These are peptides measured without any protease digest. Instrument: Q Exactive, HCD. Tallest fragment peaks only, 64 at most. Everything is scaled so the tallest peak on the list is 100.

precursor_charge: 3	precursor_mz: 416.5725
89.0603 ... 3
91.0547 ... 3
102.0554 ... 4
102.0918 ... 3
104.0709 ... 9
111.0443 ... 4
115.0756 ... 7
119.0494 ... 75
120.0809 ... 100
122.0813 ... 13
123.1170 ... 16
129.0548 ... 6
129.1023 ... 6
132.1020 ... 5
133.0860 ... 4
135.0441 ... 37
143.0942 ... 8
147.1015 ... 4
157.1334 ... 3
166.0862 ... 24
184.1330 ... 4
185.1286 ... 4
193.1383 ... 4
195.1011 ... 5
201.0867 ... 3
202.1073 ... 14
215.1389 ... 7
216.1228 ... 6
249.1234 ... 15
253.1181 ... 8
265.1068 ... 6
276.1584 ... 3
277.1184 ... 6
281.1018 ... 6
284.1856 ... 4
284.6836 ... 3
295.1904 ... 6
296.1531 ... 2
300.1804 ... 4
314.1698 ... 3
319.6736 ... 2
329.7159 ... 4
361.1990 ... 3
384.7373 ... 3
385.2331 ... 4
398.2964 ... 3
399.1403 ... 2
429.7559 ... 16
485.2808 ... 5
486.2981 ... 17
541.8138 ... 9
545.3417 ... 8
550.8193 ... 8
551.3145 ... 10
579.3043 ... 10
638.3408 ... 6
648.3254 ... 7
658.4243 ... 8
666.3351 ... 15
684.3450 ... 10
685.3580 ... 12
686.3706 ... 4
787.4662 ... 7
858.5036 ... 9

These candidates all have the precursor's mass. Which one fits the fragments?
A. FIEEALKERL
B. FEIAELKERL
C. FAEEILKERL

Option B.

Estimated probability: 0.99
Annotation: 132.1020: y1 | 545.3417: y4 | 658.4243: y5 | 329.7159: y5 2+ | 787.4662: y6 | 858.5036: y7 | 429.7559: y7 2+ | 486.2981: y8 2+ | 550.8193: y9 2+ | 277.1184: b2 | 385.2331: y6-H2O 2+ | 541.8138: y9-H2O 2+ | 685.3580: b6-H2O | 249.1234: a2 | 314.1698: int(EIA) | 102.0554: E immonium | 120.0809: F immonium